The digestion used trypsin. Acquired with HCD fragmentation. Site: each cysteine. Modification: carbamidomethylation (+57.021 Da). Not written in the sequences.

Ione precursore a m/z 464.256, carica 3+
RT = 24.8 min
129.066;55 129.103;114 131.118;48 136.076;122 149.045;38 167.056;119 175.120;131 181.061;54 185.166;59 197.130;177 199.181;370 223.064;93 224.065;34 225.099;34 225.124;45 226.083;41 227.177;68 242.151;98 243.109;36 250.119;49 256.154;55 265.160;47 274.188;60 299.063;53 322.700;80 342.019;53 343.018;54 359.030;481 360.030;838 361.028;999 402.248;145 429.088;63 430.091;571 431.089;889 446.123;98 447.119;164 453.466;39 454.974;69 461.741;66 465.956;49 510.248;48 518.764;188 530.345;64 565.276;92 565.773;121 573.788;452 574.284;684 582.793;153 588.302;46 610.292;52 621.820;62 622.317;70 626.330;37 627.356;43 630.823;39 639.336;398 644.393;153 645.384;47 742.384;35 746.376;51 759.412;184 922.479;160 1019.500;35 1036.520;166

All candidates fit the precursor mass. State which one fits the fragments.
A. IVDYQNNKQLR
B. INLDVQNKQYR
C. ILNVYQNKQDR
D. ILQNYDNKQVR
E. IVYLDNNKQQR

The answer is D. Matched b and y ions stand at 2 for A, 2 for B, 4 for C, 14 for D and 2 for E.

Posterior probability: 0.99
Ions assigned:
175.12: y1
274.19: y2
402.25: y3
530.35: y4
644.39: y5
322.70: y5(2+)
759.41: y6
922.48: y7
461.74: y7(2+)
1036.52: y8
518.76: y8(2+)
582.79: y9(2+)
639.34: y10(2+)
227.18: b2
627.36: y5-NH3
742.38: y6-NH3
1019.50: y8-NH3
510.25: y8-NH3(2+)
573.79: y9-H2O(2+)
574.28: y9-NH3(2+)
630.82: y10-NH3(2+)
199.18: a2
136.08: immonium Y